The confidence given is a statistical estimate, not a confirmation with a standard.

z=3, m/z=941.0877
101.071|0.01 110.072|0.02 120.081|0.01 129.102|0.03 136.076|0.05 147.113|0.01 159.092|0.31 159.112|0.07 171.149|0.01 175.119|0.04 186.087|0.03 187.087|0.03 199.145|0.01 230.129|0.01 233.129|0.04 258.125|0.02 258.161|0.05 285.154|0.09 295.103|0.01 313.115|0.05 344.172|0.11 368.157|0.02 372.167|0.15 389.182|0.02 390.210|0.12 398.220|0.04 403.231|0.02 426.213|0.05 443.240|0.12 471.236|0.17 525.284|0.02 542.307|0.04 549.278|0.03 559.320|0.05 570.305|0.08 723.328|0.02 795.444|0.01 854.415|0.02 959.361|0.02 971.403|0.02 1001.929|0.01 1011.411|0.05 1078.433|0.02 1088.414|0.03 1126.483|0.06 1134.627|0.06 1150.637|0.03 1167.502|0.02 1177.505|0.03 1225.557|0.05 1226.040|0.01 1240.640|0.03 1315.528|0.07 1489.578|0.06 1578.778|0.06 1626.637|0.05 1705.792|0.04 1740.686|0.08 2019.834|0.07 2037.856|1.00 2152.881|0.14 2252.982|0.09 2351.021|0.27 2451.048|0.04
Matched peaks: [(175.119, "y1 +R"), (390.210, "y4 +GSA"), (959.361, "y8"), (1088.414, "y9 +E"), (1315.528, "y12 +GAV"), (1489.578, "y13 +C[Propionamide]"), (1626.637, "y14 +H"), (1740.686, "y15 +N"), (2037.856, "y18 +PSI"), (2152.881, "y19 +D"), (1126.483, "y20++ +V"), (2351.021, "y21 +V"), (1225.557, "y22++ +V"), (186.087, "b3 +GGA"), (372.167, "b4 +W"), (471.236, "b5 +V"), (570.305, "b6 +V"), (2019.834, "y18-H2O"), (1167.502, "y21-NH3++"), (344.172, "a4"), (443.240, "a5"), (542.307, "a6"), (171.149, "int. VV-CO"), (199.145, "int. VV"), (230.129, "int. AW-CO"), (258.125, "int. AW"), (549.278, "int. PSINH"), (723.328, "int. PSINHC[Propionamide]"), (110.072, "H immonium"), (136.076, "Y immonium"), (159.092, "W immonium")]
Proposed sequence: GGAWVVVDPSINHC[Propionamide]GAVEMYC[Carbamidomethyl]DGSAR
Est. probability: 90%
Elemental formula: C119H181N35O39S3
Error: -0.2 ppm
Bonds covered: 14 of 25
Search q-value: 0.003
Source protein: Acetyl-CoA carboxylase, putative (Tb08.10K10.720, Q57YR7)

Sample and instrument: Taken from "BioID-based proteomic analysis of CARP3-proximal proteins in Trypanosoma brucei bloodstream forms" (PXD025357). The sample was sourced from Trypanosoma brucei. Sample details: material: cells; time: bloodstream form. Enzyme used for proteolysis: trypsin. Acquisition was done on Q Exactive. Where isotope peaks gave a fragment's charge, it was converted to its singly charged m/z.